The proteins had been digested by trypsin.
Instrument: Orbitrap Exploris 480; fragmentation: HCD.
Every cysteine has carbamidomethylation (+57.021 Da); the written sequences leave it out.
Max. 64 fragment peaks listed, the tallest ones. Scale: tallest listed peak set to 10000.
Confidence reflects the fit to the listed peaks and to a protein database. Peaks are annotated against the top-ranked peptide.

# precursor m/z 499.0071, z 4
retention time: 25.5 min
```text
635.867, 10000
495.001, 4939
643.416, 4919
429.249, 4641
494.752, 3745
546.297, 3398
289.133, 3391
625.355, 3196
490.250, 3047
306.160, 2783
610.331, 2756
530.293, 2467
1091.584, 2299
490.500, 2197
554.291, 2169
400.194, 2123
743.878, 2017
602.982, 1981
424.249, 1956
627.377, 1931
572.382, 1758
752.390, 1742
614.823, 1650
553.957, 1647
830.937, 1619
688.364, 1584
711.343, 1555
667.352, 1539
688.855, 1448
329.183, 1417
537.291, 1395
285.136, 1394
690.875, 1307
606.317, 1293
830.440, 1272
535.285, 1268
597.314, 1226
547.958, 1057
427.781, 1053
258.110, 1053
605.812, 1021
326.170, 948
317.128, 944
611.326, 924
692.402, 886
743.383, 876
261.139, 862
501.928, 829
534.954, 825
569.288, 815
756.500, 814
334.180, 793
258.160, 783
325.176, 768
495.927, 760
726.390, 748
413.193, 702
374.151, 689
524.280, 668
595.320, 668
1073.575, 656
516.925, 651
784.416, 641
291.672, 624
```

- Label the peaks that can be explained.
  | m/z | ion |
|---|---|
| 429.249 | y4 |
| 530.293 | y5 +T |
| 667.352 | y6 +H |
| 334.180 | y6²⁺ |
| 1091.584 | y10 |
| 546.297 | y10²⁺ |
| 614.823 | y11²⁺ +H |
| 688.364 | y12²⁺ +F |
| 752.390 | y13²⁺ +Q |
| 501.928 | y13³⁺ |
| 534.954 | y14³⁺ +V |
| 830.440 | y15²⁺ +G |
| 553.957 | y15³⁺ |
| 602.982 | y16³⁺ +F |
| 490.250 | b4 |
| 325.176 | y6-H2O²⁺ |
| 424.249 | y8-H2O²⁺ |
| 1073.575 | y10-H2O |
| 537.291 | y10-H2O²⁺ |
| 605.812 | y11-H2O²⁺ |
| 606.317 | y11-NH3²⁺ |
| 743.383 | y13-H2O²⁺ |
| 743.878 | y13-NH3²⁺ |
| 306.160 | a2 |
| 494.752 | parent-NH3⁴⁺ |
| 285.136 | int. FH |
| 326.170 | int. PEV |
| 413.193 | int. QFH |
| 495.001 | parent-NH3⁴⁺ iso1 |
| 535.285 | y14³⁺ iso1 |
| 554.291 | y15³⁺ iso1 |
| 830.937 | y15²⁺ iso1 |

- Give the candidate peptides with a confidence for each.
  WFGVQFHPEVVHTPQGK
Reliability: 0.99

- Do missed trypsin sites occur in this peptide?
  Zero missed sites.

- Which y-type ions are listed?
  y4, y5, y6, y10, y11, y12, y13, y14, y15 and y16.

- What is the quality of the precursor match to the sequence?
  The calculated m/z is 499.0074, so the error is -0.7 ppm.

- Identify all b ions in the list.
  b4.